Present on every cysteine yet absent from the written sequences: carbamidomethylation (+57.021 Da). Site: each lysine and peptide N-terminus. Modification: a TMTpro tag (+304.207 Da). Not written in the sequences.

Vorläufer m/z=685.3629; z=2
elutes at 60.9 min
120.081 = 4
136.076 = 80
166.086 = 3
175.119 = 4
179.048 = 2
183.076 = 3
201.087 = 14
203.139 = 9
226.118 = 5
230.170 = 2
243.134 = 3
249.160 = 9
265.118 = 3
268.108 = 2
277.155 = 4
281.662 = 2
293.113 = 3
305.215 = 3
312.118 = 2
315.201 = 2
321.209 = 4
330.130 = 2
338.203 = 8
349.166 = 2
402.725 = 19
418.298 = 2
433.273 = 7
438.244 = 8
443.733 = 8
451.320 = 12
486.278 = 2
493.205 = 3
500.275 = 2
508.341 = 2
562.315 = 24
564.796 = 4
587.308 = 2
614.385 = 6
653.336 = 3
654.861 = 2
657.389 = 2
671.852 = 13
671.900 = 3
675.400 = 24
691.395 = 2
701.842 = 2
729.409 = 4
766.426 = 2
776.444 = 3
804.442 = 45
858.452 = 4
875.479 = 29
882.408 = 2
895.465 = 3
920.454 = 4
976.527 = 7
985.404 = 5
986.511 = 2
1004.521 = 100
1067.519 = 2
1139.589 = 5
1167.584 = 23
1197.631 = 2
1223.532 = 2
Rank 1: QELEAEYLA
Estimated probability: 0.99
Alternatives: none
Precursor error: +1.1 ppm; Matched intensity: 72%; Bonds covered: 7 of 8; Measured neutral mass: 1368.711 Da; Residues whose order the peaks leave open: L8-A9
Marked peaks: 203.139 (y2) | 433.273 (b1) | 562.315 (b2) | 675.400 (b3) | 804.442 (b4) | 875.479 (b5) | 1004.521 (b6) | 1167.584 (b7) | 657.389 (b3-18) | 858.452 (b5-17) | 986.511 (b6-18) | 776.444 (a4) | 976.527 (a6) | 1139.589 (a7) | 183.076 (int. EA-18) | 201.087 (int. EA) | 243.134 (int. EL) | 249.160 (int. YL-28) | 265.118 (int. EY-28) | 277.155 (int. YL) | 293.113 (int. EY) | 312.118 (int. EAE-18) | 330.130 (int. EAE) | 136.076 (immonium Y) | 305.215 (tag ion)

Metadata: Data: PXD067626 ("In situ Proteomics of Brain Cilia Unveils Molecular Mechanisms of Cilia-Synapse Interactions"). Organism(s): Mus musculus. The sample: extract: streptavidin-enriched biotinylated proteins; fraction: fraction 2. Proteins were proteolysed with trypsin. Dissociation method: HCD.